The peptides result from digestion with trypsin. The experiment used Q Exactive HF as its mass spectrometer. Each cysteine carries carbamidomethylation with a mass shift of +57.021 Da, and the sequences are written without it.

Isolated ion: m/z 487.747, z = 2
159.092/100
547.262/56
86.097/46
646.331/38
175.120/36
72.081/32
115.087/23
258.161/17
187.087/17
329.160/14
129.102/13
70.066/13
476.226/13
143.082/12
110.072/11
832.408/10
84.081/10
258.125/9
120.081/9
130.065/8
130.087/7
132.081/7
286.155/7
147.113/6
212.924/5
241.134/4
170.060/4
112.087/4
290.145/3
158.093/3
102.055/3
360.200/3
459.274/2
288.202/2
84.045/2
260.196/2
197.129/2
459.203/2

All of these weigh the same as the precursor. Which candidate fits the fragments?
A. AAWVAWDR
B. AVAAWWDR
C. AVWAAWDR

(A)

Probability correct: 99%
Interpreted peaks: [(72.08, "imm(V)"), (112.09, "imm(R-NH3)"), (115.09, "a2"), (143.08, "b2"), (158.09, "y1-NH3"), (159.09, "imm(W)"), (175.12, "y1"), (258.13, "internal-AW"), (258.16, "internal-WV-CO"), (286.16, "internal-WV"), (290.15, "y2"), (329.16, "b3"), (459.20, "y3-NH3"), (476.23, "y3"), (547.26, "y4"), (646.33, "y5"), (832.41, "y6")]